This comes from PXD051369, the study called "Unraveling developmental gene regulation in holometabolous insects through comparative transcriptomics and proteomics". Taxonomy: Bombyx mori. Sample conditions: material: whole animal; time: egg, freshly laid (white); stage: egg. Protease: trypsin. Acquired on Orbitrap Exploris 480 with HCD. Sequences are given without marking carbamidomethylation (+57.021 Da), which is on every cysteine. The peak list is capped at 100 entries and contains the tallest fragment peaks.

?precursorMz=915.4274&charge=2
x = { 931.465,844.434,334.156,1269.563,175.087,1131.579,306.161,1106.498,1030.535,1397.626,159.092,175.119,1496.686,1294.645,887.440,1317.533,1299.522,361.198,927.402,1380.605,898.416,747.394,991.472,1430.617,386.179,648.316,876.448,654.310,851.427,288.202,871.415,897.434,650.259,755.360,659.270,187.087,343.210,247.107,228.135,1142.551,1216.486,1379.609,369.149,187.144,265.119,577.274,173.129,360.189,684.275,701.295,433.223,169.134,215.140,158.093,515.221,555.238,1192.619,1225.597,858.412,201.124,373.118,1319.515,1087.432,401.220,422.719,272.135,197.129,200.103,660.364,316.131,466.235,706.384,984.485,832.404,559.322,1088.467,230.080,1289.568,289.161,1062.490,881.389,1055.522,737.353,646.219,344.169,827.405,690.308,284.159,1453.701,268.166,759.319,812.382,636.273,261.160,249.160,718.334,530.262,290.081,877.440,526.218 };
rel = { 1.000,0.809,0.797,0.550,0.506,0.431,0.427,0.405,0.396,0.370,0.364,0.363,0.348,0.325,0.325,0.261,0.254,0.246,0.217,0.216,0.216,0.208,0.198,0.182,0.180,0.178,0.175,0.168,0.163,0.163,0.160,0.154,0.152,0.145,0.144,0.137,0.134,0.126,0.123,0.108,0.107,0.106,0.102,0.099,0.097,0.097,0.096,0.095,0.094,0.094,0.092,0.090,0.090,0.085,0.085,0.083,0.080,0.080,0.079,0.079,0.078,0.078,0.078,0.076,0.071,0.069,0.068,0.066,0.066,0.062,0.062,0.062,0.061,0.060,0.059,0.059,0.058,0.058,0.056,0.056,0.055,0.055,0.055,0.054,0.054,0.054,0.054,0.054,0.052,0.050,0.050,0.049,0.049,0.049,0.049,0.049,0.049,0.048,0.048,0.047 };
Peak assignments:
mz,ion
175.119,y1
288.202,y2
559.322,y5
660.364,y6
747.394,y7
876.448,y8
991.472,y9
1106.498,y10
1269.563,y11
1397.626,y12
1496.686,y13
334.156,b2
433.223,b3
158.093,y1-NH3
1088.467,y10-H2O
1379.609,y12-H2O
1380.605,y12-NH3
690.308,y12-H2O^2+
306.161,a2
577.274,int(WVQY)
159.092,imm. W
Putative IDs:
  FWVQYDDESTAAELR, very likely
Modified residues: none; Molecular formula: C82H116N20O28; Monoisotopic mass: 1828.8268 Da; Precursor error: +7.3 ppm; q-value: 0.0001; Order taken from the database: F1-W2, A11-E13